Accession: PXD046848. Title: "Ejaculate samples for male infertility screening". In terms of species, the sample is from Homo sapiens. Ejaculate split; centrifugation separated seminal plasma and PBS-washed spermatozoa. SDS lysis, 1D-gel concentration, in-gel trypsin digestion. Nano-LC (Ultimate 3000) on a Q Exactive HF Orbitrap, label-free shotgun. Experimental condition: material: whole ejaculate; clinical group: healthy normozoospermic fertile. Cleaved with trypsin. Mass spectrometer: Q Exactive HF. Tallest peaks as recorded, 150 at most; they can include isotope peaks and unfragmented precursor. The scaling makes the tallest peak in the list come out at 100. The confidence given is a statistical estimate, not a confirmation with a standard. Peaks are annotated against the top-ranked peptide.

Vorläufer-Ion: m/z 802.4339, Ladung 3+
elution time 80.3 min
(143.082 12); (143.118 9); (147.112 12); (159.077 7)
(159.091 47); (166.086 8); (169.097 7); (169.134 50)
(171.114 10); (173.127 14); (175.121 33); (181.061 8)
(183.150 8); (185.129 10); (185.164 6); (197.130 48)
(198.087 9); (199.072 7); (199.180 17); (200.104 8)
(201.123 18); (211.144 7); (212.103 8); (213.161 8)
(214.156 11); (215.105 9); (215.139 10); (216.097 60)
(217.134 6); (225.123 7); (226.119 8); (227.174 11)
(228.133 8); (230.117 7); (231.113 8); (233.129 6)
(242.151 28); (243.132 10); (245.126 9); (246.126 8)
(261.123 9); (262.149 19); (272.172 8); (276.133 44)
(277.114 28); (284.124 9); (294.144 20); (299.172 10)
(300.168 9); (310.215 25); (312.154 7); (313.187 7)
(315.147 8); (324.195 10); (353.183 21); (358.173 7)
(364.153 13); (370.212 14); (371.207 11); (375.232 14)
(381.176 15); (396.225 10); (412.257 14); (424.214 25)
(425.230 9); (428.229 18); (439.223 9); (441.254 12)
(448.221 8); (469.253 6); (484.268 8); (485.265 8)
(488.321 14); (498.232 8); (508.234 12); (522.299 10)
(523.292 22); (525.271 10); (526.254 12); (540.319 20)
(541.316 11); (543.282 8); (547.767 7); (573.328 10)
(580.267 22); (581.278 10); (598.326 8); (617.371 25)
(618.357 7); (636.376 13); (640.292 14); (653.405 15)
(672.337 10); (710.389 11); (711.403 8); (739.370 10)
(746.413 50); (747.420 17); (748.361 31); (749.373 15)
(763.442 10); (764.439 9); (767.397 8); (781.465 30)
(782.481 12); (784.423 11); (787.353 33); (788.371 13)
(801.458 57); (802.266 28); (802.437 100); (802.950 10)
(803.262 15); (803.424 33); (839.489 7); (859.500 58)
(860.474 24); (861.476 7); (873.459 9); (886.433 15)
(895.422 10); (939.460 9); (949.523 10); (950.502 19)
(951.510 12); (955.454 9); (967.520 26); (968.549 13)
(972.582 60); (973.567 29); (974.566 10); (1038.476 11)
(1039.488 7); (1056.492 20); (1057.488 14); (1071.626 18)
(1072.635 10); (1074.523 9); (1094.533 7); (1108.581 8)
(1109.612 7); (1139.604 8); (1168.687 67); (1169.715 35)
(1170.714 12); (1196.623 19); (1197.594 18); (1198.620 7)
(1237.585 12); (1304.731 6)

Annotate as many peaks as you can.
y1 at 175.121; a2 at 217.134; b2 at 245.126; y2 at 262.149; internal-QGL at 299.172; internal-PVL at 310.215; y3 at 375.232; internal-PQGL at 396.225; internal-LIEE at 485.265; y4 at 488.321; internal-PQGLE at 525.271; y5 at 617.371; internal-PQGLED at 640.292; b6 at 672.337; y6 at 746.413; y6 iso1 at 747.420; b7 at 787.353; y7 at 859.500; b8 at 886.433; b9-H2O at 955.454; y8 at 972.582; b10-H2O at 1056.492; b10-H2O iso1 at 1057.488; y9 at 1071.626; y9 iso1 at 1072.635; b10 at 1074.523; y10 at 1168.687; b11 at 1237.585

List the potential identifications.
FPQGLEDVSTYPVLIEELLSR, probable

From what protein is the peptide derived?
Dipeptidase 2 (DPEP2, Q9H4A9), residues 358 to 378; it is shared, with other genes numbering 1.

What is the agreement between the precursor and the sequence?
A theoretical m/z of 802.4248 puts the error at +11.3 ppm.

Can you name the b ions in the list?
b2, b6, b7, b8, b10 and b11.

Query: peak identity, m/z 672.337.
The peak at m/z 672.337 comes from b6, that is, the first 6 residues (FPQGLE), charge 1+.